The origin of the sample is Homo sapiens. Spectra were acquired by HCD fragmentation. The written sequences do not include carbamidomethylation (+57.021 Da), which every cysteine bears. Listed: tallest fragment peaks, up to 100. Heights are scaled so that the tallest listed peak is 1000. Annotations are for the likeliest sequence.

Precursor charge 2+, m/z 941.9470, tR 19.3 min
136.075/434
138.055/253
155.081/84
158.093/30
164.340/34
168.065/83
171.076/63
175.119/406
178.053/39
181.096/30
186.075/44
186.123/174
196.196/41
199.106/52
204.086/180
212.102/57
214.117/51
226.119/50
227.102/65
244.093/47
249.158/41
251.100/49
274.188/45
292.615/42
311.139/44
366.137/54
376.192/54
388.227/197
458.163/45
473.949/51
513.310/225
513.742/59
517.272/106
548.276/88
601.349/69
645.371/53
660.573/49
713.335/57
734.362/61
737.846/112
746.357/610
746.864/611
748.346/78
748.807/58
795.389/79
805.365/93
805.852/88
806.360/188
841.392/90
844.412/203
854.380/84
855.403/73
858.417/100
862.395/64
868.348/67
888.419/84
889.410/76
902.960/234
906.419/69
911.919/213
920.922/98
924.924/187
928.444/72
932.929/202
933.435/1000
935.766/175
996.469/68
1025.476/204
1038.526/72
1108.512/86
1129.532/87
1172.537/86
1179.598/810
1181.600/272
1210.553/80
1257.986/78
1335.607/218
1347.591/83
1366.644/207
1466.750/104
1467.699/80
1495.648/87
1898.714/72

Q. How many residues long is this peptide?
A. 14 residues in total.

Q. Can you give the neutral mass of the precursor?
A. Neutral mass = 2 × (m/z − 1.00728) = 1881.879 Da.

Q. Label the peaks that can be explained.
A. imm(Y) (136.075); y1-NH3+ (158.093); y1+ (175.119); a2+ (249.158); y2+ (274.188); y3+ (388.227); y4+ (517.272); b4+ (548.276); y11-NH3++ (737.846); y11++ (746.357); y11++ M+1 (746.864); b11++ (748.346); b12++ (805.365); b6-NH3+ (841.392); b6+ (858.417); y7+ (888.419); p-H2O++ (932.929); p-NH3++ (933.435); y8+ (1025.476); y9+ (1172.537); y10+ (1335.607); b11+ (1495.648)

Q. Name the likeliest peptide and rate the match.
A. YLDRYFHNQEENVR - confident

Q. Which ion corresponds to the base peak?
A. m/z 933.435 is identified as p-NH3++, representing the whole peptide after loss of ammonia.